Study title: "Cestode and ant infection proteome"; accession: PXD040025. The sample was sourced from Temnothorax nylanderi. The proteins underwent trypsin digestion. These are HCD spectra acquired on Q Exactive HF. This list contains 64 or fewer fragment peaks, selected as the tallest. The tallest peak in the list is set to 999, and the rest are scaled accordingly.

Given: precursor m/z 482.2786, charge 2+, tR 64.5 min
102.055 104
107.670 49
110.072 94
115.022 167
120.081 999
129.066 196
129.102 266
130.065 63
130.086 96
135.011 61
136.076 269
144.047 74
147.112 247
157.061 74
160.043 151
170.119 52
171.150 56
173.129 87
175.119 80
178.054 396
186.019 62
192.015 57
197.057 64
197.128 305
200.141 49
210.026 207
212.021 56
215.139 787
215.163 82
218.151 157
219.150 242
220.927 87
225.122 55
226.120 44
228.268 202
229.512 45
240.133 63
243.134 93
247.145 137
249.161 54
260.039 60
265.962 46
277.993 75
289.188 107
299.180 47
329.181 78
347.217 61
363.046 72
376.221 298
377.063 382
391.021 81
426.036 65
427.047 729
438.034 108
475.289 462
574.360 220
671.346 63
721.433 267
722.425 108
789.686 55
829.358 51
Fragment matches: y_1 (147.112), y_2 (218.151), y_3 (289.188), y_4 (376.221), y_5 (475.289), y_6 (574.360), y_7 (721.433), b_2 (243.134), y_1-H2O (129.102), y_1-NH3 (130.086), y_2-H2O (200.141), b_2-H2O (225.122), a_1 (102.055), a_2 (215.139), internal VSAA (329.181), imm(F) (120.081)
Suggested sequence: EIFVVSAAK (prob. 99%)
Modified residues: none; Chemical formula: C45H74N10O13; Monoisotopic mass: 962.5437 Da; Precursor mass error: -1.1 ppm; Bonds covered: 7 of 8